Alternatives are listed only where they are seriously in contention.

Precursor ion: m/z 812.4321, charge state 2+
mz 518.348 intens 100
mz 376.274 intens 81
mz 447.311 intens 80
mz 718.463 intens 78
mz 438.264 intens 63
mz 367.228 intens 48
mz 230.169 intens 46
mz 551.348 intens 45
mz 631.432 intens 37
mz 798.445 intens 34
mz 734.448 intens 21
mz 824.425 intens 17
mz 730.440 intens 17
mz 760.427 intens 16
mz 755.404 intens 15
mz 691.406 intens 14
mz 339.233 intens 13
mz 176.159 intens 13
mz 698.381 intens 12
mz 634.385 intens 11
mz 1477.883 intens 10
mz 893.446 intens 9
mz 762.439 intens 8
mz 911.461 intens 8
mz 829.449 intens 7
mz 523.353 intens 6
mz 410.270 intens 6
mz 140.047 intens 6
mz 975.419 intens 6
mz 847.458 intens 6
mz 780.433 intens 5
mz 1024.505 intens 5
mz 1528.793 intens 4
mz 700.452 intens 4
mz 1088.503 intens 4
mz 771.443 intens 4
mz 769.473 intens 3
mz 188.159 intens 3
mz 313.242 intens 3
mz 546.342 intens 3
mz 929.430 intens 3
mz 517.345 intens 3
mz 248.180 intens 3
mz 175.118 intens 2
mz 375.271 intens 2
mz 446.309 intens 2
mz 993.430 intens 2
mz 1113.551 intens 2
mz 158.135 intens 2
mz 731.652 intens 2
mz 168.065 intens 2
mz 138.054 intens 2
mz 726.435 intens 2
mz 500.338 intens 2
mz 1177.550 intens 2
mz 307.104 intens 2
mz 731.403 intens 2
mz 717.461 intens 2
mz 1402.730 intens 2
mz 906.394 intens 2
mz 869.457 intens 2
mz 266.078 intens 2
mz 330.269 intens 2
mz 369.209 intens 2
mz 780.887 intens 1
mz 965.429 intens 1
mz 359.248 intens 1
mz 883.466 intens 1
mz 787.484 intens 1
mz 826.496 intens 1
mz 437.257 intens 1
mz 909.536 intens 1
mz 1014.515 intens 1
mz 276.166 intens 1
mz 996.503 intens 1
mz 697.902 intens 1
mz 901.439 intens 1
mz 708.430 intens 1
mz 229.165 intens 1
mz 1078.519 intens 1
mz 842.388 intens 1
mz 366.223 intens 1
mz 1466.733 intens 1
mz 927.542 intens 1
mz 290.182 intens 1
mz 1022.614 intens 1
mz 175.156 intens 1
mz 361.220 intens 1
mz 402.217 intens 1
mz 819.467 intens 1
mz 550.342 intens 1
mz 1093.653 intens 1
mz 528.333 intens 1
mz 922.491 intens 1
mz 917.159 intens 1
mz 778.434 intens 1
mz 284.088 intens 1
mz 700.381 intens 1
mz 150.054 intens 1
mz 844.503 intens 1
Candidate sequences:
#1 (tmt)-HALM(ox)GC(triox)SIAAK(tmt) [90%]
PTMs: a TMT 6/10/11-plex tag on the N-terminus, oxidation on M4, trioxidation on C6 and a TMT 6/10/11-plex tag on K11
Formula: C62[13C]8H120N16[15N]2O21S2
Error: -1.8 ppm
Cleavages seen: 10 of 10
Protein: Uncharacterized protein (NEMVEDRAFT_v1g243450, A7S7W7)
Position in protein: 208-218
Taxon: Nematostella vectensis
Measured neutral mass: 1622.850 Da
Residues the ladder does not order: none
Assigned peaks: {"y3": 518.348, "y1": 376.274, "y2": 447.311, "y5": 718.463, "b2": 438.264, "b1": 367.228, "intact tag": 230.169, "b3": 551.348, "y4": 631.432, "b5": 755.404, "b5-CH4SO": 691.406, "a1": 339.233, "b4": 698.381, "b4-CH4SO": 634.385, "a3": 523.353, "a2": 410.270, "b7-H2O": 975.419, "precursor-CH4SO 2+": 780.433, "y5-H2O": 700.452, "b8-H2O": 1088.503, "b7-CH4SO": 929.430, "b7": 993.430, "b9-CH4SO": 1113.551, "y3-H2O": 500.338, "b9": 1177.550, "b6": 906.394, "y6": 869.457, "a7": 965.429, "y1-NH3": 359.248}

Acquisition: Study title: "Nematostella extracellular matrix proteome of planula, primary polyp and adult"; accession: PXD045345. Sample from Nematostella vectensis. The sample: material: decellularized mesoglea (extracellular matrix). Proteolysis was carried out with trypsin. Acquisition instrument: Q Exactive.